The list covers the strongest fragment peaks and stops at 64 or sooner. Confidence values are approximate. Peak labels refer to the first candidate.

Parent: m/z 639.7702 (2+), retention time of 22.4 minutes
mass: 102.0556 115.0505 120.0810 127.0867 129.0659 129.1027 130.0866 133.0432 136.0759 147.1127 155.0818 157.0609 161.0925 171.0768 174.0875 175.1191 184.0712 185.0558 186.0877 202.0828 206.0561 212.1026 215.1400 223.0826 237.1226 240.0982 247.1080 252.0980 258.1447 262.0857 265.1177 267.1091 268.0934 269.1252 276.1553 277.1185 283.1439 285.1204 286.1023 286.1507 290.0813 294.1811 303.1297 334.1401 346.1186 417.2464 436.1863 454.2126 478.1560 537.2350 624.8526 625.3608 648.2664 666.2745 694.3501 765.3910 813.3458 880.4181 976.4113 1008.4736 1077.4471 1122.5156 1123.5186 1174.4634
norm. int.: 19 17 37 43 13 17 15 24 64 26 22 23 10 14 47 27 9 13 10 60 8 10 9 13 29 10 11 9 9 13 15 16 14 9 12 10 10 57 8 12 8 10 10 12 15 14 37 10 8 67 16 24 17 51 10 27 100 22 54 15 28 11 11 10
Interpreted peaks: y6 813.35; y4 537.24; immonium Y 136.08; b2 202.08; b3-H2O 285.12; y7 976.41; y5 666.27; a2 174.09; y3 436.19; immonium F 120.08; int(TY-CO) 237.12; y8 1077.45; y1 147.11; immonium C(cam) 133.04; immonium E 102.06; y1-H2O 129.10; y5-H2O 648.27; int(TY) 265.12; y1-NH3 130.09; b2-NH3 185.06; int(TC(+57.02)) 262.09; y2 276.16; int(TY-H2O) 247.11; int(FE) 277.12; b3 303.13; b2-H2O 184.07; y2-H2O 258.14; b3-NH3 286.10; int(C(+57.02)E) 290.08
Candidate sequences:
1. NSTYFETC(+57.02)EK [confident, 99%]
Formula: C54H79N13O21S | Calculated mass: 1277.5234 Da | Error: +1.9 ppm | Backbone bonds with an ion: 8 of 9 | Order not fixed by the main ion series: N1-S2

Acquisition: The runs appear to be proteomic (1 µg total) injections of what may be sand samples, possibly extracted with acetic acid. They fall into two groups (e1 and e2) with three runs each. Proteolysis: trypsin. Fragmentation: HCD.